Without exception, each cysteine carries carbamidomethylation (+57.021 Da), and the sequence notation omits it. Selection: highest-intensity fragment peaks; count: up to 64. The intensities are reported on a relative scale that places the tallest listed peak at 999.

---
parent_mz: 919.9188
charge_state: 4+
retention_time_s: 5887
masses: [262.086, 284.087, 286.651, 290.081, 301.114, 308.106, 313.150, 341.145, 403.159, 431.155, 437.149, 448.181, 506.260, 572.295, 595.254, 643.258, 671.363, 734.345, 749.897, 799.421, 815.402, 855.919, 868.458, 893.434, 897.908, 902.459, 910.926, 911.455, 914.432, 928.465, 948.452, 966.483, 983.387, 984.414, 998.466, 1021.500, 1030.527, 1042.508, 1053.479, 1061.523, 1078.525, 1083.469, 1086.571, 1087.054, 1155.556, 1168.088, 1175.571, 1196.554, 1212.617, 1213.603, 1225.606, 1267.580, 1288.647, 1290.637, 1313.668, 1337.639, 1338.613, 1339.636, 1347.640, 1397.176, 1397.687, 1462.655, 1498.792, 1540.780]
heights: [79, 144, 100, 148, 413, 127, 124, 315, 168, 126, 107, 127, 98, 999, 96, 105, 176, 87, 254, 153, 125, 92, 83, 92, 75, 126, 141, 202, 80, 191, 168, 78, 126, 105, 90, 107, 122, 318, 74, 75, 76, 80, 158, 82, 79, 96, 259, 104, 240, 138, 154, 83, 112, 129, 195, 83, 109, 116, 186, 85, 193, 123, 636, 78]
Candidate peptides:
1. GNEFFCEVDEDYIQDKFNLTGLNEQVPHYR - secure
Molecular formula: C163H234N42O54S; Cleavages seen: 16 of 29; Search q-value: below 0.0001; Residues the ladder does not order: G1-E3, C6-E7, D9-E10, I13-F17, N18-L19, G21-L22, P27-R30
Fragment annotation: int CE-CO (262.086), b3-NH3 (284.087), y4 2+ (286.651), int CE (290.081), b3 (301.114), int FC (308.106), b4-NH3 (431.155), int FCE (437.149), b4 (448.181), y4 (572.295), b5 (595.254), y5 (671.363), y6 (799.421), y7-NH3 (911.455), y7 (928.465), b8 (983.387), y17-NH3 2+ (1021.500), y8 (1042.508), y18 2+ (1086.571), y19 2+ (1168.088), y10 (1212.617), y20 2+ (1225.606), y11 (1313.668), y22 2+ (1347.640), y23 2+ (1397.176), y23 2+ 13C (1397.687), y13 (1540.780)

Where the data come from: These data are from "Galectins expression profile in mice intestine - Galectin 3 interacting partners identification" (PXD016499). The sample was sourced from Mus musculus. Recorded for this sample: strain: C57BL/6; material: jejunum enterocytes. Peptides were generated by digestion with trypsin. Fragmentation = HCD.